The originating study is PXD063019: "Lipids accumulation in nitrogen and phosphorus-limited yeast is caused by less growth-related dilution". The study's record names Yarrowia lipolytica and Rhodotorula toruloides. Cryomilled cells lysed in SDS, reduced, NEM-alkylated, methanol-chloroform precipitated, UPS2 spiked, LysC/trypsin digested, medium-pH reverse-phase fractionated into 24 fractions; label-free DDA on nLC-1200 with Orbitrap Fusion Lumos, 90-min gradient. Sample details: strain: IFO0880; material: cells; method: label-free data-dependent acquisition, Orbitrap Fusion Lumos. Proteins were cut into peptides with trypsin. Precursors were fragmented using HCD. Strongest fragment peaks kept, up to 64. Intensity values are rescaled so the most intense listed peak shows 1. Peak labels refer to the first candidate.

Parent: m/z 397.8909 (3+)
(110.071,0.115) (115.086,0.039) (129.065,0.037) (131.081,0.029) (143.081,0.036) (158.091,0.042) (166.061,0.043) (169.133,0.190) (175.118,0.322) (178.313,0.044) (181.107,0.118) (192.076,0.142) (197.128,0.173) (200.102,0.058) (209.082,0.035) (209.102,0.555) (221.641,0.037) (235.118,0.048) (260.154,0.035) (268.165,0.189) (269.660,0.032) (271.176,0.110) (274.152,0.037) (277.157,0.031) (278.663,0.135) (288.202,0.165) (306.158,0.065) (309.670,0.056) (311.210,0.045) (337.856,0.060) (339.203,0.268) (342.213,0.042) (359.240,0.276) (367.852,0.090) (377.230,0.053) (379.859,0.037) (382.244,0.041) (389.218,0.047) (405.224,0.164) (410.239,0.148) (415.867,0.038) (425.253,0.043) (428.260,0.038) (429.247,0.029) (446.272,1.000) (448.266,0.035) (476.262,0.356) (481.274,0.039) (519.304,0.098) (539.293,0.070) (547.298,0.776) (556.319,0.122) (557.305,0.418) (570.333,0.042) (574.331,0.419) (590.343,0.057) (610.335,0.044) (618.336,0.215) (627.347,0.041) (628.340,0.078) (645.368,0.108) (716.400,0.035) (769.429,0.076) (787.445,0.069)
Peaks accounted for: 175.118 y1 +R | 288.202 y2 +L | 359.240 y3 +A | 446.272 y4 +S | 574.331 y5 +Q | 645.368 y6 +A | 716.400 y7 +A | 787.445 y8 +A | 209.102 b2 +AH | 306.158 b3 +P | 405.224 b4 +V | 476.262 b5 +A | 547.298 b6 +A | 274.152 b6^2 | 618.336 b7 +A | 309.670 b7^2 | 158.091 y1-17 | 271.176 y2-17 | 342.213 y3-17 | 428.260 y4-18 | 429.247 y4-17 | 556.319 y5-18 | 557.305 y5-17 | 278.663 y5-18^2 | 628.340 y6-17 | 769.429 y8-18 | 181.107 a2 | 377.230 a4 | 448.266 a5 | 519.304 a6 | 590.343 a7 | 115.086 internal AA-28 | 143.081 internal AA | 169.133 internal PV-28 | 197.128 internal PV | 200.102 internal AQ | 235.118 internal HP | 268.165 internal PVA | 339.203 internal PVAA | 410.239 internal PVAAA | 110.071 immonium H
Best match: AHPVAAAQSALR
Certainty: high
Modifications: none | Elemental formula: C51H86N18O15 | Mass error: -0.9 ppm | Bonds covered: 10 of 11 | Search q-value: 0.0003 | Order not shown by the fragments: A1-H2